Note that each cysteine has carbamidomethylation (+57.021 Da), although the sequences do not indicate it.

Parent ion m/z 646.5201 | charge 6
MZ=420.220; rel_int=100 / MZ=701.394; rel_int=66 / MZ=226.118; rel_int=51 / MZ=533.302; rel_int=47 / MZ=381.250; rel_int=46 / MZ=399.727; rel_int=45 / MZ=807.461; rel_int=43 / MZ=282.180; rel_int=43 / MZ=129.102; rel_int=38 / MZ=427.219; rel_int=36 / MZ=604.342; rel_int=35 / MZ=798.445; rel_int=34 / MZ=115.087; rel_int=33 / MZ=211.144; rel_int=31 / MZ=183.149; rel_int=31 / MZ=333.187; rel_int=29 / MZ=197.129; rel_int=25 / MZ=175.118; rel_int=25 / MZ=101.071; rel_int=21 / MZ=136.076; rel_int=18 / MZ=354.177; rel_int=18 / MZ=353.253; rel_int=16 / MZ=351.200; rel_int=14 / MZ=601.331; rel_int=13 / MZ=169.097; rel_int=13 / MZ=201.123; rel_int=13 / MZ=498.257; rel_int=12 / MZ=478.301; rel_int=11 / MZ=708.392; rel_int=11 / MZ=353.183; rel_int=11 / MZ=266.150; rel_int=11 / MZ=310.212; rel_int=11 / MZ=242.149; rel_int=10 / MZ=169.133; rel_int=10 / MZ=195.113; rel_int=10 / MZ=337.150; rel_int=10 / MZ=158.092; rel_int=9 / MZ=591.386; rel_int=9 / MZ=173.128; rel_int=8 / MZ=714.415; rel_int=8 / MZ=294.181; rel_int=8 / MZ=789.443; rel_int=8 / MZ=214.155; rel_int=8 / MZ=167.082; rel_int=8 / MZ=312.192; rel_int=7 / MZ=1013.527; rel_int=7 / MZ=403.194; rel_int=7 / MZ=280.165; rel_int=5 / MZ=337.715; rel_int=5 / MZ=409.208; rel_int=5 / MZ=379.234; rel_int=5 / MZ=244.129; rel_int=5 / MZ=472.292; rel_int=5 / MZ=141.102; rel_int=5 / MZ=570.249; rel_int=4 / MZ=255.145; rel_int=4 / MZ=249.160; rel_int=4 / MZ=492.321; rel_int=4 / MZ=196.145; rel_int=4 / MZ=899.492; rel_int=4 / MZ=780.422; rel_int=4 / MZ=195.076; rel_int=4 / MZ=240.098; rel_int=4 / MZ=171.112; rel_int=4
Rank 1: VPLAPITDPQQLQLS[Phospho]PLKGLSLVDKENTPPALSGTR
Est. probability: 0.75
Other contenders: VPLAPITDPQQLQLSPLKGLS[Phospho]LVDKENTPPALSGTR (confidence 0.10)
Positional isomers that this scan does not fully resolve.
Organism: Homo sapiens
Neutral mass: 3873.077 Da
Assigned peaks for the first candidate: 420.22 y(4), 701.39 y(7), 226.12 internal PQ, 533.30 y(5), 381.25 b(4), 399.73 y(8)^2, 807.46 b(8), 282.18 internal PLA, 427.22 internal PITD, 604.34 y(6), 798.45 y(8), 211.14 internal PL, 183.15 internal PL-CO, 333.19 y(3), 197.13 b(2), 175.12 y(1), 101.07 imm. Q, 354.18 internal PQQ, 353.25 a(4), 351.20 y(7)^2, 169.10 internal AP, 201.12 internal LS, 478.30 b(5), 266.15 internal PPA, 310.21 b(3), 242.15 internal QL, 169.13 a(2), 195.11 internal PP, 158.09 y(1)-NH3, 591.39 b(6), 173.13 internal LS-CO, 294.18 internal PIT-H2O, 789.44 b(8)-H2O, 214.16 internal QL-CO, 312.19 internal PIT, 1013.53 y(10), 403.19 y(4)-NH3, 379.23 internal PLAP, 244.13 internal DK, 141.10 internal AP-CO, 899.49 y(9), 171.11 internal GL

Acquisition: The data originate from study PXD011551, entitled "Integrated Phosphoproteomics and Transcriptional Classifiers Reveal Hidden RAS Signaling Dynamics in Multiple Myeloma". Source organism: Homo sapiens. Recorded for this sample: health: multiple myeloma; strain: MM.1S; extract: phosphopeptide enrichment (Fe3+-IMAC). Cleaved with trypsin. Run on Q Exactive Plus, fragmented with HCD.